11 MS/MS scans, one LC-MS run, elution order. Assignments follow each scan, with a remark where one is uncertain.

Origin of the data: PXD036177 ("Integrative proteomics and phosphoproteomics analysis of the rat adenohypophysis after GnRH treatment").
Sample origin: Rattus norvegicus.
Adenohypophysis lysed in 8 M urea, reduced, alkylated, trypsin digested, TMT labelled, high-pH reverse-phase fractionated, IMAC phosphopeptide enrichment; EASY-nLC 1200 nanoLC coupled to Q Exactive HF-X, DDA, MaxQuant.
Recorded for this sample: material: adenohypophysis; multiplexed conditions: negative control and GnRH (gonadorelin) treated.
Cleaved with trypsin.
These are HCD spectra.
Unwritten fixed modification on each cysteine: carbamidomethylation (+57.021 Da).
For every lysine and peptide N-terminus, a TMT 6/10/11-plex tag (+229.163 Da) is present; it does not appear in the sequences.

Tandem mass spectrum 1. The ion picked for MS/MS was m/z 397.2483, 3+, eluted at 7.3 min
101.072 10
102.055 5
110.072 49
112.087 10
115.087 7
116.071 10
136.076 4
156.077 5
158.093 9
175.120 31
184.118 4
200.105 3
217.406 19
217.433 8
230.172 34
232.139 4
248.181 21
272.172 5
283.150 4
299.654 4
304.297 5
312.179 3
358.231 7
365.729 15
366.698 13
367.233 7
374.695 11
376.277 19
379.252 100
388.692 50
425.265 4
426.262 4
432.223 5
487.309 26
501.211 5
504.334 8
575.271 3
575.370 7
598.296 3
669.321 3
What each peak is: nothing assigned
Best candidate: none found

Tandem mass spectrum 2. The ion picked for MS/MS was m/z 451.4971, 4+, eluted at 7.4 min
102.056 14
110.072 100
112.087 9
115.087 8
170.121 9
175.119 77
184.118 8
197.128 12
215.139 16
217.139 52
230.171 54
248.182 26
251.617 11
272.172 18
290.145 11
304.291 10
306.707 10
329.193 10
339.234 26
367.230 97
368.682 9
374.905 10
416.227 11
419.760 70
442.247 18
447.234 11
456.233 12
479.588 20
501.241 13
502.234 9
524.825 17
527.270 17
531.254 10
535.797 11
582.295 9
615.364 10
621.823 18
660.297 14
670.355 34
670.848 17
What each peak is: 102.06 immonium E, 110.07 immonium H, 112.09 immonium R-NH3, 175.12 y1, 184.12 b1++, 230.17 tag ion, 339.23 a1, 367.23 b1, 447.23 y11+++, 456.23 y4, 479.59 y12+++, 527.27 y5, 535.80 y8++, 615.36 int(KGEA), 621.82 y10++, 670.36 y11++
Best candidate: HPPGDKGEAGSHR
Assignment confidence: favoured

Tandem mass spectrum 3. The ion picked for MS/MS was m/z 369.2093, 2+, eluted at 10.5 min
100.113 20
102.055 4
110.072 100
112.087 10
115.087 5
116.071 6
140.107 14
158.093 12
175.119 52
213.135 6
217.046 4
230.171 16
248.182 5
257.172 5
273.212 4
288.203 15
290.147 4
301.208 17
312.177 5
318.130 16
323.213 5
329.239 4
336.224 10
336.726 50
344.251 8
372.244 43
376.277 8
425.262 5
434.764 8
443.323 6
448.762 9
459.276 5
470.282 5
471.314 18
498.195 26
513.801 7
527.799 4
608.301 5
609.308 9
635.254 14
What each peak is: nothing assigned
Best candidate: unassigned

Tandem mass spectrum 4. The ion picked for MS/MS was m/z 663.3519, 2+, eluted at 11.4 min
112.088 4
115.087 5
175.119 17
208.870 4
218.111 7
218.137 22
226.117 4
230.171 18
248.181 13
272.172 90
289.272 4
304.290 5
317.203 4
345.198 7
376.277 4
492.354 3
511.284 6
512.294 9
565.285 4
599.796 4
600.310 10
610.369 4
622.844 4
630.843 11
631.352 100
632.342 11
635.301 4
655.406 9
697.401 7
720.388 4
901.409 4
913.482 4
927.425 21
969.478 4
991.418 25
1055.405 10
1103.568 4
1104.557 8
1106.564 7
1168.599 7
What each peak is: nothing assigned
Best candidate: no confident match

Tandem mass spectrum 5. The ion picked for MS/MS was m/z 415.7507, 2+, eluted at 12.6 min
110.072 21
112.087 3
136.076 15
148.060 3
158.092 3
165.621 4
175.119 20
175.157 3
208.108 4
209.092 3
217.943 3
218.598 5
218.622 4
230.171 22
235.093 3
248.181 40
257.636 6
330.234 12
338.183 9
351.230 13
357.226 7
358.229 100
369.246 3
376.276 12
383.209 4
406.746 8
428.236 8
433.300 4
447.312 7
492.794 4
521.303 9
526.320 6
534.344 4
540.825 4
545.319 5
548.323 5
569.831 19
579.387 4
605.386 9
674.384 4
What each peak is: nothing assigned
Best candidate: unidentified

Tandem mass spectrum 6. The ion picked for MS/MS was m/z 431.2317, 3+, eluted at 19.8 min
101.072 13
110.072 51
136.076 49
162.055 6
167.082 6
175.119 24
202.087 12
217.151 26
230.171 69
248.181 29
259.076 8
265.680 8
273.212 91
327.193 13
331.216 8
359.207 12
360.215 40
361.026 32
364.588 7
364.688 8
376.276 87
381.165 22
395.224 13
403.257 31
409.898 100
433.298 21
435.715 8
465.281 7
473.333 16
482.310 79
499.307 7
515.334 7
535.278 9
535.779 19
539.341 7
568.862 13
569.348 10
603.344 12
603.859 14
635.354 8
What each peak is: nothing assigned
Best candidate: no peptide assigned

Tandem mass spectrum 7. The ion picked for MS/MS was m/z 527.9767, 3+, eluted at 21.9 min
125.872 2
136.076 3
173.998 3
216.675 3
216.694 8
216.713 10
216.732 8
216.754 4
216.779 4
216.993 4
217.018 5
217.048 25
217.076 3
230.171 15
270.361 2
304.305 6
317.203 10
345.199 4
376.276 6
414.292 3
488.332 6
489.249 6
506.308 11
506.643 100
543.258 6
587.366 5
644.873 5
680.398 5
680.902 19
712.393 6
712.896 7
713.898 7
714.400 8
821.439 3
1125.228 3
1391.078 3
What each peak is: nothing assigned
Best candidate: unknown

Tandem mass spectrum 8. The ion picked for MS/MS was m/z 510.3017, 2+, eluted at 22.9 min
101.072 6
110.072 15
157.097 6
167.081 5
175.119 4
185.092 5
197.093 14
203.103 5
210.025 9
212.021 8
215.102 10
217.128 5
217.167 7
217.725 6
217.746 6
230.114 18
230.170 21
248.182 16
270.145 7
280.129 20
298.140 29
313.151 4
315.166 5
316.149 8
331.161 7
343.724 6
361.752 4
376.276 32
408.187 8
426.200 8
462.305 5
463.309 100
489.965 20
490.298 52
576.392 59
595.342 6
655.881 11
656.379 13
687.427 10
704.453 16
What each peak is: nothing assigned
Best candidate: no confident match

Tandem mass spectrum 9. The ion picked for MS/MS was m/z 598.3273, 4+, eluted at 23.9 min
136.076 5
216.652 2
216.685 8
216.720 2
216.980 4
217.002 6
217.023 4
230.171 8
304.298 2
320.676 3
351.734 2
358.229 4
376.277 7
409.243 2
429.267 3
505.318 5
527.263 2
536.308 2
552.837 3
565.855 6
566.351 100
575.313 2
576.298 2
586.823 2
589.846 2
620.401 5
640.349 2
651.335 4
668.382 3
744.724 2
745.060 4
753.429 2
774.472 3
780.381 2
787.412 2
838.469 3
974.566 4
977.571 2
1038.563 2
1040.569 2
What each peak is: 136.08 immonium Y, 230.17 tag ion, 351.73 b2++, 376.28 y1, 409.24 b3++, 505.32 y2, 586.82 b6-NH3++, 668.38 y3, 787.41 y11++
Best candidate: KDDSERPVSSYYEK
Assignment confidence: favoured
Probable second peptide in the scan: HCLLTCEDCK (3+, m/z 598.63): 527.26 b2, 536.31 y2, 640.35 b3, 651.34 y3, 753.43 b4, 780.38 y4

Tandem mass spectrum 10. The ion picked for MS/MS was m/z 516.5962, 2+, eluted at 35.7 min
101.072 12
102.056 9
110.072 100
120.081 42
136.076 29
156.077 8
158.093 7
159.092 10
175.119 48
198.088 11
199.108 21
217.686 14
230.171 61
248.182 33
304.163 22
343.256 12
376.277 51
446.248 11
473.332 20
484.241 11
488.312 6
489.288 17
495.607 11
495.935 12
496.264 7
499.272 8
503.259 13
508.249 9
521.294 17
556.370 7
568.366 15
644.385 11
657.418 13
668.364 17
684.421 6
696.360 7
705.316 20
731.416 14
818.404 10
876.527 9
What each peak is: nothing assigned
Best candidate: no reliable match

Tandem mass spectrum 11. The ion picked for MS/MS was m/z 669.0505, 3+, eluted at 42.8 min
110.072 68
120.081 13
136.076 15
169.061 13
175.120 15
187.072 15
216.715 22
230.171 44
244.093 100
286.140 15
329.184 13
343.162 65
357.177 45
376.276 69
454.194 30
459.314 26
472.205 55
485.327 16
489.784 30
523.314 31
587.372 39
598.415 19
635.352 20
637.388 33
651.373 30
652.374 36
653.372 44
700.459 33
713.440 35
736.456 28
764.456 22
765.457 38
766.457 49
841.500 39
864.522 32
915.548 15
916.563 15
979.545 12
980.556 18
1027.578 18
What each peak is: nothing assigned
Best candidate: no confident match